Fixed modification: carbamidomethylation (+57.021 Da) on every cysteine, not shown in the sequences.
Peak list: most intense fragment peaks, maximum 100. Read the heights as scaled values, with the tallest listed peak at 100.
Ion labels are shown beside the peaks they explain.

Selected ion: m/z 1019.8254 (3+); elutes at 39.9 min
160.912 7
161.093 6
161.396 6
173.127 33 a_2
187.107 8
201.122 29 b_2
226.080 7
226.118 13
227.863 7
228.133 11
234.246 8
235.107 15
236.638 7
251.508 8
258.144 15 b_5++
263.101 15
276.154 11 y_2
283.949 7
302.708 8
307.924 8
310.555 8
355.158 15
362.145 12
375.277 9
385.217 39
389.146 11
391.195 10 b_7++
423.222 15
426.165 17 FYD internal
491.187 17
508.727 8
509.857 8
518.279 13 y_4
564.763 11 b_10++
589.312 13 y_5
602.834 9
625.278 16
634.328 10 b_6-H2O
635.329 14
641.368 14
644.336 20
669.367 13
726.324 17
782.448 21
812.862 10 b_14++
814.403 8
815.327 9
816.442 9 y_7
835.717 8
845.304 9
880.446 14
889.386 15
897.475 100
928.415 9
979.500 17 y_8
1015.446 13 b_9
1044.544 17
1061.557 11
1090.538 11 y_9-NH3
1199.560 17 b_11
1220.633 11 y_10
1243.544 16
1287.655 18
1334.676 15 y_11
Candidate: SLADKHEAM(diox)IAFYDVNIQYNLAELEK (confidence 0.85); else none of these (confidence 0.15)
Modified residues: dioxidation on M9
Elemental formula: C136H209N33O45S
Theoretical neutral mass: 3056.4801 Da
Intensity explained: 29%
Bonds covered: 14 of 25
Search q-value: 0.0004
Organism: Flavobacterium johnsoniae
Neutral mass: 3056.454 Da
Order not shown by the fragments: S1-L2, A3-K5, H6-E7, A8-M9, F12-D14, I17-Q18, N20-L21, E23-L24, E25-K26

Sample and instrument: Taxonomy: Flavobacterium johnsoniae UW101. The sample: strain: UW101; material: soluble fraction; extract: SDS-PAGE gel bands, trypsin digest. The digestion used trypsin. Measurements were performed with Orbitrap Fusion Lumos as the instrument.